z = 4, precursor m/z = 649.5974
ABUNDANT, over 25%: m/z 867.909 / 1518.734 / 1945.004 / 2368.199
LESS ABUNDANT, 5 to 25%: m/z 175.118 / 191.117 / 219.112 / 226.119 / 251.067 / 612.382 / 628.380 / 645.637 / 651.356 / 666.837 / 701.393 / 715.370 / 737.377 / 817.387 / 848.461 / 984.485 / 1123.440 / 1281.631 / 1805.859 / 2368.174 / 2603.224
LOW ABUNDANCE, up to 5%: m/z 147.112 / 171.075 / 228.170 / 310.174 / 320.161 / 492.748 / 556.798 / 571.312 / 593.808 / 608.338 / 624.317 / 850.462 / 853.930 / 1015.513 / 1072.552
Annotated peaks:
147.112 y1 +K
310.174 y2 +Y
608.338 y5 +AVQ
737.377 y6 +E
850.462 y7 +L
1015.513 y17^2
2368.199 y20 +PQL
228.170 b2 +VK
Peptide: VKPQLEEKTNETYGKLEAVQYK (90%)
Modified residues: none; Chemical formula: C116H187N29O38; Monoisotopic mass: 2594.3592 Da; Precursor error: +0.5 ppm; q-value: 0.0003; Source protein: Cystatin-A (CSTA, P01040); Protein's organism: Homo sapiens; Measured neutral mass: 2594.360 Da

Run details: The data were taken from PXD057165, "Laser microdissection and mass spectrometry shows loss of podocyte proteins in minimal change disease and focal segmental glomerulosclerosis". The sample was sourced from Homo sapiens. The sample: material: kidney glomeruli (laser-microdissected, FFPE biopsy); clinical group: membranous nephropathy. Proteins were digested with trypsin. Spectrometer: Q Exactive.